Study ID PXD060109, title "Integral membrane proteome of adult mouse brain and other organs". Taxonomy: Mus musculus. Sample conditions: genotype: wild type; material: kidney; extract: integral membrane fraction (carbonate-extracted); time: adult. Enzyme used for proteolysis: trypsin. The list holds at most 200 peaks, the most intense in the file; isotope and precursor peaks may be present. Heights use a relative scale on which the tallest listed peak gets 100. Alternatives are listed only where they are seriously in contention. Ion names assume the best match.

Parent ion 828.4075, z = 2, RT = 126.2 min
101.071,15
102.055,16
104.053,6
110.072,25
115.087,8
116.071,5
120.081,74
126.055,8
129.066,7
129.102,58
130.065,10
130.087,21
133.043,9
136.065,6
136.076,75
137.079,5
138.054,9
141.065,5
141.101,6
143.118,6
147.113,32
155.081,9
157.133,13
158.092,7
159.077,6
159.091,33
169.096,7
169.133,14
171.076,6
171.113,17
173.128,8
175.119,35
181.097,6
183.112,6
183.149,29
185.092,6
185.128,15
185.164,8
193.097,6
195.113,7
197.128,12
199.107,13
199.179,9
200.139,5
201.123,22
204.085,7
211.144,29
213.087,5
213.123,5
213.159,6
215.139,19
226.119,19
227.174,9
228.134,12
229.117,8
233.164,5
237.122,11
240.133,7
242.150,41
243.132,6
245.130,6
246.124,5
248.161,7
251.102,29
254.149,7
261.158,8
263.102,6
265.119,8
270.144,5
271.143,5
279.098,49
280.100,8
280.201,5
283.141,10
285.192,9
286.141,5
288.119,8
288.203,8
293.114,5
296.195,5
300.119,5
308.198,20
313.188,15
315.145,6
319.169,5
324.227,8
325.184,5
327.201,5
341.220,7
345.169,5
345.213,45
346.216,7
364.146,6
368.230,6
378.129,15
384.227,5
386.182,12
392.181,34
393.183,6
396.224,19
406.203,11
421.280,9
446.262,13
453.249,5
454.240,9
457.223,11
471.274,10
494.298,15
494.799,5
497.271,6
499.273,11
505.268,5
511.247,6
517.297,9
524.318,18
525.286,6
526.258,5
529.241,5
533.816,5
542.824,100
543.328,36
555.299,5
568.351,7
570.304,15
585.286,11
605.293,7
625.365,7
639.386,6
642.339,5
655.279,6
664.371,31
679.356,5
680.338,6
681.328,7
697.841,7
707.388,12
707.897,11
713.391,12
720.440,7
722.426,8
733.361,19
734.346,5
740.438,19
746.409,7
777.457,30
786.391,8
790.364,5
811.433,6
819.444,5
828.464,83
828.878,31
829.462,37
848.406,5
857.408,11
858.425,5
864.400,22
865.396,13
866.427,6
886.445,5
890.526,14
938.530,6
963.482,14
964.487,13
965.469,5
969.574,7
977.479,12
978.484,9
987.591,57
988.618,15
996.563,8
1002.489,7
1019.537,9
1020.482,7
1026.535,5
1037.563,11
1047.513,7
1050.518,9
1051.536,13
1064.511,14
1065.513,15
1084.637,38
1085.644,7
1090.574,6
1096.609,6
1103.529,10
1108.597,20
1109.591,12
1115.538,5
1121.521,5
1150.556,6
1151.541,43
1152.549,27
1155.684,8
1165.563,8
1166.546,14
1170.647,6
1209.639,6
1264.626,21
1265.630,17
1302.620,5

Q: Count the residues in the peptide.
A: Number of residues: 15.

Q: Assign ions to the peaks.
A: y1 +R at 175.119, y3 +SG at 319.169, y4 +S at 406.203, y6 +QA at 605.293, y7 +Q at 733.361, y8 +M at 864.400, y9 +L at 977.479, y10 +S at 1064.511, y11 +S at 1151.541, y12 +I at 1264.626, b2 +DY at 279.098, b3 +I at 392.181, b4 +I at 505.268, y1-17 at 158.092, a2 at 251.102, Imm-Q at 101.071, Imm-M at 104.053, Imm-Y at 136.076, Imm-Y+i at 137.079, b2+i at 280.100, b3+i at 393.183, y8+i at 865.396, y9+i at 978.484, y10+i at 1065.513, y11+i at 1152.549, y12+i at 1265.630

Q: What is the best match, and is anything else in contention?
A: DYIISSLMQQASSGR [confident, 99%]
Further peaks fit a co-eluting peptide: LAGAWASEAYTPQGLKPVSTEAPPIIFATPTK, charge 4, m/z 828.94; its peaks: y1 at 147.113, b2 at 185.128, b3 at 242.150, y2 at 248.161, b4 at 313.188, y3 at 345.213, y4 at 446.262, y5 at 517.297, b6 at 570.304, b9 at 857.408, y8 at 890.526, y9 at 987.591, b10 at 1020.482, y10 at 1084.637, b11 at 1121.521